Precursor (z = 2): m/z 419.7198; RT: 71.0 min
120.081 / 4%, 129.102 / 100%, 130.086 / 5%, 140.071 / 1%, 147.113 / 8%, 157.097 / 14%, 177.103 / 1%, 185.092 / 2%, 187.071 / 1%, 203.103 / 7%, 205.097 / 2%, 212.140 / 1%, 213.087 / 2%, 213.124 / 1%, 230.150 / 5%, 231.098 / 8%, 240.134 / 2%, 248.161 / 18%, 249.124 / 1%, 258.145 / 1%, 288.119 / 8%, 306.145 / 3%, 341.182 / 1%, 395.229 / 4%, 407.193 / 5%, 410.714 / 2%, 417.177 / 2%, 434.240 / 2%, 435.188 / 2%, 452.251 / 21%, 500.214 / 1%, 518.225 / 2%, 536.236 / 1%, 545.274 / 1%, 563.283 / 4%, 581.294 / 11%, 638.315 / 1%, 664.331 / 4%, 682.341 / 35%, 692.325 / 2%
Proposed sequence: GVTEGFTK
Probability: 99%
Monoisotopic mass: 837.4232 Da
Matched intensity: 94%
Backbone bonds with an ion: 6 of 7
Fragment assignments:
120.08,immonium F
129.10,a2+
130.09,y1-NH3+
147.11,y1+
157.10,b2+
177.10,int. GF-CO
187.07,int. EG
203.10,int. TE-CO
205.10,int. GF
213.09,int. TE-H2O
230.15,a3+
231.10,int. TE
240.13,b3-H2O+
248.16,y2+
249.12,int. FT
258.15,b3+
288.12,int. TEG
306.15,int. GFT
395.23,y3+
410.71,p-H2O++
434.24,y4-H2O+
435.19,int. TEGF
452.25,y4+
563.28,y5-H2O+
581.29,y5+
664.33,y6-H2O+
682.34,y6+
692.33,b7+

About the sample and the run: Cleavage enzyme: trypsin. Precursor fragmentation: HCD.